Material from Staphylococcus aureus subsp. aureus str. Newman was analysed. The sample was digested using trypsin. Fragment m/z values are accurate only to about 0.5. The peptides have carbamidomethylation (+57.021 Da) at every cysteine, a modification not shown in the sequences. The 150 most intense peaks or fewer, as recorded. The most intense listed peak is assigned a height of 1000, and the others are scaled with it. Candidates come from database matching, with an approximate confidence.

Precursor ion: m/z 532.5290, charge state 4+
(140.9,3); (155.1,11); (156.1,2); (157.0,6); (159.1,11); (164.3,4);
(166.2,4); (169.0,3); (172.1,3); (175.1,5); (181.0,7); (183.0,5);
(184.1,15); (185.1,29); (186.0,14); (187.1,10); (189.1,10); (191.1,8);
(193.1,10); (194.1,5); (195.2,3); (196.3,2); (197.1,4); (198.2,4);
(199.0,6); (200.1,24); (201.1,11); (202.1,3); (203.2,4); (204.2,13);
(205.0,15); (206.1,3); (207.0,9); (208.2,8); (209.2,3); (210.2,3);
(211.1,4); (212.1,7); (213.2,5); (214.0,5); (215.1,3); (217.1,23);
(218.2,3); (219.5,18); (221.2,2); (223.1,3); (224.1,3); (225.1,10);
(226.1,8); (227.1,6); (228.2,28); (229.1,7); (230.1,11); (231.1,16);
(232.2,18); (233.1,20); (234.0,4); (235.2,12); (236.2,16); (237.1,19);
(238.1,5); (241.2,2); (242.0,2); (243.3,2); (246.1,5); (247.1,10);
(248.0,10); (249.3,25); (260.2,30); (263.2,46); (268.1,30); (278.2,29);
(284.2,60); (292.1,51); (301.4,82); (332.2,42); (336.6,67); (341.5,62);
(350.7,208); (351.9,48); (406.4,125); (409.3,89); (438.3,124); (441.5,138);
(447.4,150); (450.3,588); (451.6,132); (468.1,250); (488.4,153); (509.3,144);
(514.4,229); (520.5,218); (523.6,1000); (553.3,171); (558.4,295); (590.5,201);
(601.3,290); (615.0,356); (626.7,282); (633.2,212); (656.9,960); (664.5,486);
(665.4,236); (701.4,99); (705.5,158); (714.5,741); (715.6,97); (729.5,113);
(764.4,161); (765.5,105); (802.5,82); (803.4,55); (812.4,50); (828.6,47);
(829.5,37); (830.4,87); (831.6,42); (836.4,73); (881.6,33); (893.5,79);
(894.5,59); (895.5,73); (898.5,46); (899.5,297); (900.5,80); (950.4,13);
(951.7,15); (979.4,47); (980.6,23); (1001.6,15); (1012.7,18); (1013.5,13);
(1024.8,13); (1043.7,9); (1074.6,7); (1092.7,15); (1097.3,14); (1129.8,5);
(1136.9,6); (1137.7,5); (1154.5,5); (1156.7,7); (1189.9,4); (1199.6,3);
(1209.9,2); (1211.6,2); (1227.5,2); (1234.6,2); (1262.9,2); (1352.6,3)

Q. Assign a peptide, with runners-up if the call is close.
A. K(+8)IVDHVSDVNLPYTEHSR(+10)
Reliability: 0.99

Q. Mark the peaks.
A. 185.1 = y1; 301.4 = b5^2; 332.2 = b3-NH3; 350.7 = b6^2; 409.3 = y3; 450.3 = y7^2; 451.6 = b8^2; 558.4 = b10^2; 601.3 = b5; 615.0 = b11^2; 626.7 = y16^3; 664.5 = y17^3; 705.5 = y12-H2O^2; 714.5 = y12^2; 764.4 = y13^2; 802.5 = y6; 803.4 = y6 isotope; 899.5 = y7; 900.5 = y7 isotope

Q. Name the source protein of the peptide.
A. Capsular polysaccharide synthesis enzyme CapG (capG, A0A0H3K5M7), residues 135 to 152.